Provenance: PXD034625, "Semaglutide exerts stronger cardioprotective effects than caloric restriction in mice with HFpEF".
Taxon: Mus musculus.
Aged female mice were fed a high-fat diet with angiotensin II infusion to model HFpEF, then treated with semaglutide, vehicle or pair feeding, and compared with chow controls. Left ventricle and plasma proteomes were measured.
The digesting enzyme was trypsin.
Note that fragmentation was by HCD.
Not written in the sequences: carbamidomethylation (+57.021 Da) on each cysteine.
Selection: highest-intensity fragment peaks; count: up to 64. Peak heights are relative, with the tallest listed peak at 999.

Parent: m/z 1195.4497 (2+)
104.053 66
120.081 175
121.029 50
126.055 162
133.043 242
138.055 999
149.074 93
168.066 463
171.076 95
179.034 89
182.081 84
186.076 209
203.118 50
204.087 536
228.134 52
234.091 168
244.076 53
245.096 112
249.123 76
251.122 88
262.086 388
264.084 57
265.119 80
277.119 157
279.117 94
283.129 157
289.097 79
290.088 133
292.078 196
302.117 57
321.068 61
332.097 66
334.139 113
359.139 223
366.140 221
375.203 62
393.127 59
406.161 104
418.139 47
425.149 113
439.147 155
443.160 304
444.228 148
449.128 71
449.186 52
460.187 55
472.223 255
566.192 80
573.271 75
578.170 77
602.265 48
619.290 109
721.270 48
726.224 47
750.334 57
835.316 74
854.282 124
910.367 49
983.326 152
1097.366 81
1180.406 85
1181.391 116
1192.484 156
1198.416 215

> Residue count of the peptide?
Its length is 18 residues.

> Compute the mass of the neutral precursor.
Taking the proton mass 1.00728 off the m/z and then multiplying by 2 gives 2388.885 Da.

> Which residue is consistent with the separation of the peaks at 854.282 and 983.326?
The two peaks differ by 129.044; this matches glutamate (E), residue mass 129.043.

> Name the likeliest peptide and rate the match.
FEECCQENTPM[+15.9949]NIFMCTY (85%) or FEECCQENTP[+15.9949]MNIFMCTY (10%)
The doubt is over which residue is modified.

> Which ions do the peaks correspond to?
182.081 = y1; 283.129 = y2; 443.160 = y3; 721.270 = y5; 1192.484 = y9; 277.119 = b2; 406.161 = b3; 566.192 = b4; 726.224 = b5; 854.282 = b6; 983.326 = b7; 1097.366 = b8; 1198.416 = b9; 265.119 = y2-H2O; 425.149 = y3-H2O; 1180.406 = b9-H2O; 1181.391 = b9-NH3; 249.123 = a2; 359.139 = int PM[+15.9949]N; 375.203 = int NIF; 393.127 = int MCT; 418.139 = int CQE; 439.147 = int FMC; 449.128 = int CCQ; 460.187 = int NTPM[+15.9949]; 472.223 = int PM[+15.9949]NI; 578.170 = int ECCQ; 619.290 = int PM[+15.9949]NIF; 750.334 = int PM[+15.9949]NIFM; 104.053 = Imm-M; 120.081 = Imm-F; 133.043 = Imm-C(cam)

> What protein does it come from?
Vitamin D-binding protein (Gc, P21614), residues 296 to 313.

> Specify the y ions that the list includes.
y1, y2, y3, y5 and y9.

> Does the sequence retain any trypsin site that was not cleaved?
The peptide contains none.